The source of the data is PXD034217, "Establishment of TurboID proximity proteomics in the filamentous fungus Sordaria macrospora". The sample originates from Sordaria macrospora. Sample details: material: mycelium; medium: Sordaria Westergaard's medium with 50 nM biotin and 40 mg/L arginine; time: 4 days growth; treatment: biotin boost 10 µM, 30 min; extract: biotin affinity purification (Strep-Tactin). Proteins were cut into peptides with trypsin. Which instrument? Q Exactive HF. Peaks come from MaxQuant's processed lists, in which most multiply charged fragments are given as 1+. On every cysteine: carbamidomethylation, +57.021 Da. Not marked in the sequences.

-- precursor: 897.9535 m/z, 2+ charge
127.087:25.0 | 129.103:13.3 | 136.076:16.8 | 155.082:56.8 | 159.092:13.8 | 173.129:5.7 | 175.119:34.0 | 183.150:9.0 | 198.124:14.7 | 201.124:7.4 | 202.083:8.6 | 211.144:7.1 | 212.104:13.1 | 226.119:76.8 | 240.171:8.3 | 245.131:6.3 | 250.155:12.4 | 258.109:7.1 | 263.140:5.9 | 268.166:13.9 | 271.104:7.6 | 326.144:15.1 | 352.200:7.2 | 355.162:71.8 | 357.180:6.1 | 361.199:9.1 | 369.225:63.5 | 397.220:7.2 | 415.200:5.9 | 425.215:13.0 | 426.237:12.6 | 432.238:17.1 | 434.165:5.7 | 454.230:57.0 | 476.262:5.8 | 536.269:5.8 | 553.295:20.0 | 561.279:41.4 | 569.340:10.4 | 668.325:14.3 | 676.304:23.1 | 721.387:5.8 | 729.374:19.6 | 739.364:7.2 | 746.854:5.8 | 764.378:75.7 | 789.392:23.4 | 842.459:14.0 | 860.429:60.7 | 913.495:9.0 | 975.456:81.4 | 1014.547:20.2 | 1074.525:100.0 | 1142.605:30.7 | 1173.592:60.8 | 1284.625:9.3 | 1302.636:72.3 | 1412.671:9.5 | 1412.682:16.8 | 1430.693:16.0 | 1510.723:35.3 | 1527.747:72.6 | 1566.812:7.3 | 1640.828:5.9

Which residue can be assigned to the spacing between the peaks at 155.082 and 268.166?
The spacing comes out at 113.084. That corresponds to leucine or isoleucine (L/I), residue mass 113.084.

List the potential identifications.
GPLPQEVVDALDEAWR, 0.99

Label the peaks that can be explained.
a(2) (127.087) | b(2) (155.082) | imm W (159.092) | y(1) (175.119) | internal PL-CO (183.150) | internal PQ-CO (198.124) | internal PL (211.144) | internal PQ (226.119) | a(3) (240.171) | b(3)-H2O (250.155) | internal QE (258.109) | b(3) (268.166) | internal PQE (355.162) | internal QEV (357.180) | y(2) (361.199) | y(3) (432.238) | internal PQEV (454.230) | y(4) (561.279) | internal PQEVVD (668.325) | y(5) (676.304) | b(7) (721.387) | y(13) 2+ (764.378) | y(6) (789.392) | y(7) (860.429) | y(8) (975.456) | y(9) (1074.525) | y(10) (1173.592) | y(11)-H2O (1284.625) | y(11) (1302.636) | y(12)-H2O (1412.682) | y(12) (1430.693) | y(13)-NH3 (1510.723) | y(13) (1527.747) | y(14) (1640.828)